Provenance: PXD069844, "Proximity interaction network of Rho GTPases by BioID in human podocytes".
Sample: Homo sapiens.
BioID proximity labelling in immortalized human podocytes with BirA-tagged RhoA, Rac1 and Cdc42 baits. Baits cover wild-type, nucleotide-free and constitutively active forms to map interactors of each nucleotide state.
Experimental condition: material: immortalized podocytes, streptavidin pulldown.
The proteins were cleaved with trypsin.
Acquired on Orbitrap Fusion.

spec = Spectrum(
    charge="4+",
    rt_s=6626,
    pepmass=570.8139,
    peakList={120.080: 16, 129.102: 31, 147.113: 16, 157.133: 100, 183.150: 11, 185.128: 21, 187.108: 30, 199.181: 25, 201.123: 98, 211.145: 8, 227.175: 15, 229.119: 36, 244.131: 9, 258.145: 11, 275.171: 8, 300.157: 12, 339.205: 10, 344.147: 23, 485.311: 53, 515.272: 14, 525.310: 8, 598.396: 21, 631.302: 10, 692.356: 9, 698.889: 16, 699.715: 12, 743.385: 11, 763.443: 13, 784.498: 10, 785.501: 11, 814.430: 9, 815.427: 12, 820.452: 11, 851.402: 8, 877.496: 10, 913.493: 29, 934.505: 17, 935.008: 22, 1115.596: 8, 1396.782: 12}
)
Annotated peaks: y1-H2O (129.102), y1 (147.113), a2 (157.133), b2 (185.128), y2-NH3 (258.145), y2 (275.171), b3 (300.157), int(PIQ) (339.205), int(DID) (344.147), y4 (485.311), y5 (598.396), y12 2+ (698.889), y6 (784.498), y14 2+ (820.452), y16 2+ (934.505), y16 2+ isotope (935.008), y9 (1115.596), y12 (1396.782)
Likeliest peptide: ALDIDLDKPLADSEK[Carboxymethyl]LPIQK
Reliability: medium, 75%
Alternatives: n/a
Observed mass: 2279.226 Da